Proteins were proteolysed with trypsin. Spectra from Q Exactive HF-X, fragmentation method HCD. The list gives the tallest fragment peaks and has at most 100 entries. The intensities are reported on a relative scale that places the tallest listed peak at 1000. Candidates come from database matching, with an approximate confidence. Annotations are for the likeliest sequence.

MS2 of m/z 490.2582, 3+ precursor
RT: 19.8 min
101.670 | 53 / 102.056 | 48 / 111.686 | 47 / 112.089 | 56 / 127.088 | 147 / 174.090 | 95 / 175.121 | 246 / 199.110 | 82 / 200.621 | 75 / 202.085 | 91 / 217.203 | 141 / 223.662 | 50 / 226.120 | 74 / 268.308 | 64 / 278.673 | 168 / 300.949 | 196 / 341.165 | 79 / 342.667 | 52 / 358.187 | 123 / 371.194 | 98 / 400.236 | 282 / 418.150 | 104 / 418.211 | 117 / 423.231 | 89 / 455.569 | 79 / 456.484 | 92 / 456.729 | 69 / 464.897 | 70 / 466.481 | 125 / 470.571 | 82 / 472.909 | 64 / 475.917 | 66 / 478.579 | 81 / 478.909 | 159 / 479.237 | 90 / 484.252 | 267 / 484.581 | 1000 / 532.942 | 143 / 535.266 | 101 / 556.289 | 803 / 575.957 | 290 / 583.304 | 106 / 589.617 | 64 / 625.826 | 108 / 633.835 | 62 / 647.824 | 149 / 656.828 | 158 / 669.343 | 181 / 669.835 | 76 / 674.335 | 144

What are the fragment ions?
484.581 -> precursor-NH3+++ | 556.289 -> y_9++ | 400.236 -> y_3 | 484.252 -> precursor-H2O+++ | 175.121 -> y_1 | 669.343 -> y_11-NH3++ | 278.673 -> y_4++ | 647.824 -> b_11++ | 358.187 -> b_3 | 625.826 -> y_10-NH3++ | 583.304 -> b_5 | 535.266 -> b_9++ | 371.194 -> y_9+++ | 174.090 -> a_2 | 202.085 -> b_2 | 423.231 -> y_10+++ | 200.621 -> y_3++ | 226.120 -> internal PQ | 112.089 -> immonium R-NH3 | 102.056 -> immonium E

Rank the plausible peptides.
NSRPQNSERPQR
Confidence: 99%